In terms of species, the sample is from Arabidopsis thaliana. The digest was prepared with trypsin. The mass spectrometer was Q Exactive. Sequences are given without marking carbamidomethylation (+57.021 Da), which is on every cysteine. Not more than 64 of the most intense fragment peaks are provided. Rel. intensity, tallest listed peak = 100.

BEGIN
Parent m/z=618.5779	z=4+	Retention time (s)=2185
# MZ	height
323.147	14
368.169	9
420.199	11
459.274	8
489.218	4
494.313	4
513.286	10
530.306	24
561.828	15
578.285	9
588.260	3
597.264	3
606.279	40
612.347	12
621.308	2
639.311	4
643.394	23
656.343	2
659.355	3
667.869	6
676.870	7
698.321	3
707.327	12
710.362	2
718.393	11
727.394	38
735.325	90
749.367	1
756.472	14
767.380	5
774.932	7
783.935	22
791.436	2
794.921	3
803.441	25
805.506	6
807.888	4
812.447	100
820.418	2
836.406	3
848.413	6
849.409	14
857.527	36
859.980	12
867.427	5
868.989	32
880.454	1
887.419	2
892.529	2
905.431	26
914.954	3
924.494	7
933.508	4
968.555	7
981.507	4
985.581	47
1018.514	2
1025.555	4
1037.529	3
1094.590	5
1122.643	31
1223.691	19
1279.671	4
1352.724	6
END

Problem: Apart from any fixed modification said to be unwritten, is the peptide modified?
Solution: No, there is none to report.

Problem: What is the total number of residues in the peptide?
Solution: It contains 23 residues.

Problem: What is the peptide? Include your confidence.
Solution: HAGGPWELGLTETHQTLIANGLR [almost certain]

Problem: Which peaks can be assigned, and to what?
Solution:
- 323.147: b4
- 368.169: b7²⁺
- 420.199: b5
- 459.274: y4
- 513.286: y5-NH3
- 530.306: y5
- 561.828: y10²⁺
- 578.285: a6
- 606.279: b6
- 612.347: y11²⁺
- 643.394: y6
- 667.869: y12-H2O²⁺
- 676.870: y12²⁺
- 707.327: a7
- 718.393: y13-H2O²⁺
- 727.394: y13²⁺
- 735.325: b7
- 756.472: y7
- 774.932: y14-H2O²⁺
- 783.935: y14²⁺
- 803.441: y15-H2O²⁺
- 807.888: b15²⁺
- 812.447: y15²⁺
- 820.418: a8
- 848.413: b8
- 849.409: b16-H2O²⁺
- 857.527: y8
- 859.980: y16-H2O²⁺
- 868.989: y16²⁺
- 887.419: b9-H2O
- 905.431: b9
- 914.954: b17²⁺
- 924.494: y17-H2O²⁺
- 933.508: y17²⁺
- 968.555: y9-NH3
- 985.581: y9
- 1018.514: b10
- 1094.590: y20-H2O²⁺
- 1122.643: y10
- 1223.691: y11
- 1352.724: y12

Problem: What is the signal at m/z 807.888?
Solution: Identity of m/z 807.888: b15²⁺ - the first 15 residues (HAGGPWELGLTETHQ), charge 2+.

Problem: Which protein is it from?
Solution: Ferredoxin-dependent glutamate synthase 1, chloroplastic/mitochondrial (GLU1, Q9ZNZ7), residues 1175 to 1197 (other genes whose proteins hold it: 3).

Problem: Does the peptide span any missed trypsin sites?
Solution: It has none.